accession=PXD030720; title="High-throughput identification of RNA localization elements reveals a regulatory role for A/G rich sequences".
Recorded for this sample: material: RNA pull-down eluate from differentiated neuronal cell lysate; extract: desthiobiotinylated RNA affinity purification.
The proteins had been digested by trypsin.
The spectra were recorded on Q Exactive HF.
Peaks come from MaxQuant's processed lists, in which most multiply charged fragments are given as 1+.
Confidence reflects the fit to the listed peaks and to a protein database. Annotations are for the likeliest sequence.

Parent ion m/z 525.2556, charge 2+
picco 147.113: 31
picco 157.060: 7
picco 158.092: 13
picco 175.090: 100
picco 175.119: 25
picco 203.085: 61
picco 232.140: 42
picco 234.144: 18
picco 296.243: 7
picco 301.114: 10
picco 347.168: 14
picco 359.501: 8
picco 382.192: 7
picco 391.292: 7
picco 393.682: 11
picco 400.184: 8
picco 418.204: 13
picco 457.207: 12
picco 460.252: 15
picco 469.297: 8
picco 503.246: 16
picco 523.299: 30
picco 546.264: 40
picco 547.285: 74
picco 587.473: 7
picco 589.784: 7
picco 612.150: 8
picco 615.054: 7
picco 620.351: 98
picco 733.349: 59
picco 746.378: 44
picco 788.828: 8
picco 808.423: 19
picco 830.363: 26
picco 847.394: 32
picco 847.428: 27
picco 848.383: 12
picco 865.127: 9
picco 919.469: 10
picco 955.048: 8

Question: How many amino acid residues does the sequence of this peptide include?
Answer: Peptide length = 9 residues.

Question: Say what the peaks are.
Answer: 175.119 y1 +R, 418.204 y3 +NE, 546.264 y4 +Q, 746.378 y6 +SL, 847.428 y7 +T, 203.085 b2 +AM, 158.092 y1-NH3, 175.090 a2

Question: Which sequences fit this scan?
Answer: AMTSLQNER (prob. 99%)

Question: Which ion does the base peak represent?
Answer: That peak, m/z 175.090, is a2: the first 2 residues (AM), charge 1+, minus CO.

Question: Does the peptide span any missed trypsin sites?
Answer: No missed cleavages.

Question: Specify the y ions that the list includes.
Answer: y1, y3, y4, y6 and y7.